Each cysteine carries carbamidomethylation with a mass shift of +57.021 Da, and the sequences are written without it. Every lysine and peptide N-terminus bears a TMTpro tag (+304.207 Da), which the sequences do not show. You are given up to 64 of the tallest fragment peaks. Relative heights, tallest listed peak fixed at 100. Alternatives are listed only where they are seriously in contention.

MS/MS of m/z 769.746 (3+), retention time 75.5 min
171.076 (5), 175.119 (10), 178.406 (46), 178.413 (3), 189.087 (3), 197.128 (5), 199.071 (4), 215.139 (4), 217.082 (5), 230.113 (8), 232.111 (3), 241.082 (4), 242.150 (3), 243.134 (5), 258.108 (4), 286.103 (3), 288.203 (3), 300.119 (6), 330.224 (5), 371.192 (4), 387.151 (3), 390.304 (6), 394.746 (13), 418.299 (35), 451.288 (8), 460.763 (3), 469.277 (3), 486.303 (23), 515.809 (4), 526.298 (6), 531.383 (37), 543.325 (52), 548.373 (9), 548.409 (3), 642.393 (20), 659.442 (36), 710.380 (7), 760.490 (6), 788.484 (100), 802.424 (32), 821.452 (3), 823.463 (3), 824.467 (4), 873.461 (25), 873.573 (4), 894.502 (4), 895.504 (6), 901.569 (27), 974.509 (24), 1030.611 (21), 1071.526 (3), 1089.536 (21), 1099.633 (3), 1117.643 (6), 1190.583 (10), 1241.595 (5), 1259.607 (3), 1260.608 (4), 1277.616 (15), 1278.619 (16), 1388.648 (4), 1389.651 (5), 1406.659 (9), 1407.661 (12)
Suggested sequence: ILQEIESTDTACVGPTLR (prob. 99%)
Elemental formula: C92[13C]7H168N24[15N]2O34S | Calculated mass: 2306.2113 Da | Bonds covered: 16 of 17 | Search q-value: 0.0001 | Source protein: Exocyst complex component 6 (EXOC6, Q8TAG9) | Measured neutral mass: 2306.216 Da | Residues the ladder does not order: P15-T16
Assigned peaks: b4 at 788.48, y5 at 543.33, b2 at 531.38, b3 at 659.44, b1 at 418.30, y7 at 802.42, b5 at 901.57, y8 at 873.46, y9 at 974.51, y4 at 486.30, y10 at 1089.54, b6 at 1030.61, y6 at 642.39, y12 isotope at 1278.62, y12 at 1277.62, y13 isotope at 1407.66, y11 at 1190.58, y1 at 175.12, y13 at 1406.66, int QE-CO at 230.11, y5-NH3 at 526.30, a4 at 760.49, a1 at 390.30, b7 at 1117.64, int ST-H2O at 171.08, y13-H2O isotope at 1389.65, int ES at 217.08, int TL-H2O at 197.13, int EI at 243.13, int QE at 258.11, int TL at 215.14, y13-H2O at 1388.65, int ES-H2O at 199.07, int LQE at 371.19, a5 at 873.57, y12-H2O isotope at 1260.61, y4-NH3 at 469.28, b7-H2O at 1099.63, y10-H2O at 1071.53, y12-H2O at 1259.61, int ST at 189.09, y2 at 288.20, int LQ at 242.15

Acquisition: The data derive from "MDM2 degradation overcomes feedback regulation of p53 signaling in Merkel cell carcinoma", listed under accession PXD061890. This sample is of Homo sapiens origin. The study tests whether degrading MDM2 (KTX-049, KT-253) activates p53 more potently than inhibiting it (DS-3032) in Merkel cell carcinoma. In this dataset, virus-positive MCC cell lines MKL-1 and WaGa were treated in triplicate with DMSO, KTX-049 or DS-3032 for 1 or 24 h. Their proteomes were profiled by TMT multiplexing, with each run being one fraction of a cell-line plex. Digestion enzyme: trypsin. Acquired on Orbitrap Fusion Lumos with HCD.